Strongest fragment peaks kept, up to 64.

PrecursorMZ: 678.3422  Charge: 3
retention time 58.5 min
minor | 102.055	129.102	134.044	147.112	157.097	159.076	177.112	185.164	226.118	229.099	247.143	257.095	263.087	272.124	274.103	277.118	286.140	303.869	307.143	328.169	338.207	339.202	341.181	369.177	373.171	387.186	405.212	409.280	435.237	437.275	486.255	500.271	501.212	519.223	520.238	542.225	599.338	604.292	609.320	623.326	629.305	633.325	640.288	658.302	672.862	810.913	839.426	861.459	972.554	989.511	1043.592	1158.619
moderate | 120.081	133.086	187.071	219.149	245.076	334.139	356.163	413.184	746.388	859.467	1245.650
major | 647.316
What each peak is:
- y_1 +K, 147.11
- y_2 +C(+57.02), 307.14
- y_3 +K, 435.24
- y_5 +PD, 647.32
- y_6 +V, 746.39
- y_7 +L, 859.47
- y_8 +L, 972.55
- y_9 +A, 1043.59
- y_10 +D, 1158.62
- y_11 +S, 1245.65
- y_11²⁺, 623.33
- y_12²⁺ +V, 672.86
- y_14²⁺ +EF, 810.91
- y_15²⁺ +G, 839.43
- b_2 +C(+39.99)L, 257.10
- b_3 +V, 356.16
- b_4 +G, 413.18
- b_5 +E, 542.23
- y_1-H2O, 129.10
- y_5-H2O, 629.31
- a_2, 229.10
- a_3, 328.17
- int. VG, 157.10
- int. GE-CO, 159.08
- int. GE, 187.07
- int. FV-CO, 219.15
- int. FV, 247.14
- int. SDA, 274.10
- int. EF, 277.12
- int. VGE, 286.14
- int. GEF, 334.14
- int. PDK, 341.18
- int. VSDA, 373.17
- int. SDAL, 387.19
- int. PDKC(+57.02), 501.21
- imm(E), 102.06
- imm(F), 120.08
Top candidate: C(+39.99)LVGEFVSDALLVPDKC(+57.02)K (75%)

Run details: The sample was taken from Homo sapiens. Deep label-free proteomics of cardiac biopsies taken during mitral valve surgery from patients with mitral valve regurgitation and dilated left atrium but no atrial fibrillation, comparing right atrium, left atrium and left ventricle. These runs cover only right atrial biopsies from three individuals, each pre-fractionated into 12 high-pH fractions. Conditions of this sample: material: right atrium biopsy; clinical group: mitral valve regurgitation; fraction: 3. Peptides were generated by digestion with trypsin. Acquisition details: instrument Q Exactive, fragmentation HCD.